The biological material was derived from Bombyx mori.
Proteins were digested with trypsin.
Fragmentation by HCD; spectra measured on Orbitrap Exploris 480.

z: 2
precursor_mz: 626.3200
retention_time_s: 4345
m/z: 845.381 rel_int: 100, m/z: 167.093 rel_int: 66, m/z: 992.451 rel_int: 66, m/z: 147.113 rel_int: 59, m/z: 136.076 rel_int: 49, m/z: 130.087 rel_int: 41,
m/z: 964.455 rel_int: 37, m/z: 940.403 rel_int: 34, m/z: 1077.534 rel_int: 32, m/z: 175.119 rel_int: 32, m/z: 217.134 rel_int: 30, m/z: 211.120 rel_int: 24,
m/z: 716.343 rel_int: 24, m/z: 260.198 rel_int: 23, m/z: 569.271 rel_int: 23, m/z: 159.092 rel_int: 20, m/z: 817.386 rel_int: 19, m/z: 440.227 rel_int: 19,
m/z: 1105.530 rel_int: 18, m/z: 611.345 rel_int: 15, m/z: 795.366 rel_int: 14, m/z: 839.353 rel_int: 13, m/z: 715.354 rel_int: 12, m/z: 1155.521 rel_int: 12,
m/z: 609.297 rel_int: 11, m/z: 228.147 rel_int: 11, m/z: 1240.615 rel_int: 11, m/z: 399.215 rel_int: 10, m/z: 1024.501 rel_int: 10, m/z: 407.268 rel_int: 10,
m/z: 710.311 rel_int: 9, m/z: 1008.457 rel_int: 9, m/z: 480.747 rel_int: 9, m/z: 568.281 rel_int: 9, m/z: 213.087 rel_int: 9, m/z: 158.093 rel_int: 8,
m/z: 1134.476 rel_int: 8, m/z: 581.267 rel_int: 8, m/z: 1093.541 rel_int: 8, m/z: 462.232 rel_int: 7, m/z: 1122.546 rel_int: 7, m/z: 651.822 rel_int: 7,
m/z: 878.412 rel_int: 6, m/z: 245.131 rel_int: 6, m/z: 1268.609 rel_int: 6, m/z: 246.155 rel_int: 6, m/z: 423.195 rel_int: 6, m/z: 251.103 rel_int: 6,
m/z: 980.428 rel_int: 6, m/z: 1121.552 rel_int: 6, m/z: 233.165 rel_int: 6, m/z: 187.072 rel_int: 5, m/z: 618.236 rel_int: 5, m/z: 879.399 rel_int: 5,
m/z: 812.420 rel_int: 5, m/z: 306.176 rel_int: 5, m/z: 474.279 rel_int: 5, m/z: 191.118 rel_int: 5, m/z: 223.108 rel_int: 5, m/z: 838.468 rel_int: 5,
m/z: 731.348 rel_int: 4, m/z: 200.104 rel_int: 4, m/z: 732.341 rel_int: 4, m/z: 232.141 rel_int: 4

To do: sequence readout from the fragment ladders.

The precursor at m/z 626.3200, charge 2+, has a neutral mass of 1250.625 Da.

y ions read from the C-terminal end; the starting point is water plus a proton (19.018):
y1 147.113: +128.095 = K
y2 260.198: +113.085 = L/I
y3 407.268: +147.070 = F
y ion 812.420: +405.152 = a gap that this step does not resolve
y ion 1024.501: +212.081 = a gap that may be D + P (this step gives no order)
From: last y ion; to: whole peptide (MH+); difference: 227.13 = a gap that may be A + R, or L/I + N, or Q + V (this step gives no order)

b ladder, read from the N-terminal end, beginning with a proton (1.007):
b2 228.147: +227.140 = a gap that may be A + R, or L/I + N, or Q + V (this step gives no order)
b4 440.227: +212.080 = a gap that may be D + P (this step gives no order)
b5 569.271: +129.044 = E
b6 716.343: +147.072 = F
b7 845.381: +129.038 = E
b8 992.451: +147.070 = F
b9 1105.530: +113.079 = L/I
From the end of the b ladder to the whole peptide (MH+, less water): 128.09 = K

That gives (227.140 Da)(212.080 Da)EFEFLK; these steps do not settle the rest. Any L could be I.

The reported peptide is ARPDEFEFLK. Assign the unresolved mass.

AR weighs 227.138, for the gap of 227.140.
PD weighs 212.080, for the gap of 212.080.
Peptide mass: 1250.630 Da (calculated).

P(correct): 99%
Fragment matches:
147.113  y1
260.198  y2
407.268  y3
812.420  y6
1024.501  y8
228.147  b2
440.227  b4
569.271  b5
716.343  b6
845.381  b7
423.195  b7++
992.451  b8
1105.530  b9
130.087  y1-NH3
211.120  b2-NH3
817.386  a7
964.455  a8
1077.534  a9
213.087  int. PD